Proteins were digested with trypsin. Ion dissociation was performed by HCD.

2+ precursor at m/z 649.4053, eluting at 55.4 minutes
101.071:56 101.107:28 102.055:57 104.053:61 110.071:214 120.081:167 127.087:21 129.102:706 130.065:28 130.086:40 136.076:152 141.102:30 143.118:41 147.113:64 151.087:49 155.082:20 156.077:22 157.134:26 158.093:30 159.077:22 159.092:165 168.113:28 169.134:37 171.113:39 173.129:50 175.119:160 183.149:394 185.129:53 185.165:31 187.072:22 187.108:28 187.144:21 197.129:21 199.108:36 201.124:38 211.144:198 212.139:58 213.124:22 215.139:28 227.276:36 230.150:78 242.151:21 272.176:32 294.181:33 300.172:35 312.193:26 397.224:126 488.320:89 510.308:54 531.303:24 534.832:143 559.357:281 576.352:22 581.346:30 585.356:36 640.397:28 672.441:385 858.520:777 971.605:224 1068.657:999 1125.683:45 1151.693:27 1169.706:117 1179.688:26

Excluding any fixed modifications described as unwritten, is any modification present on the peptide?
None to report.

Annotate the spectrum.
y1+ 175.12, y4+ 488.32, y5+ 559.36, y6+ 672.44, y7+ 858.52, y8+ 971.61, y9+ 1068.66, y9++ 534.83, y10+ 1169.71, y10++ 585.36, b2+ 230.15, y1-NH3+ 158.09, y10-H2O+ 1151.69, y10-H2O++ 576.35, b2-H2O+ 212.14, b2-NH3+ 213.12, a1+ 101.11, parent-H2O++ 640.40, int(LA-CO) 157.13, int(AS) 159.08, int(TP-CO) 171.11, int(SL-CO) 173.13, int(PL-CO) 183.15, int(LA) 185.13, int(TP) 199.11, int(SL) 201.12, int(PL) 211.14, int(LW-CO) 272.18, int(TPL-H2O) 294.18, int(LW) 300.17, int(TPL) 312.19, int(PLW) 397.22, int(PLWL) 510.31, int(PLWLA) 581.35, imm W 159.09

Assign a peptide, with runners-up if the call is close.
#1 KTPLWLASLIR 99%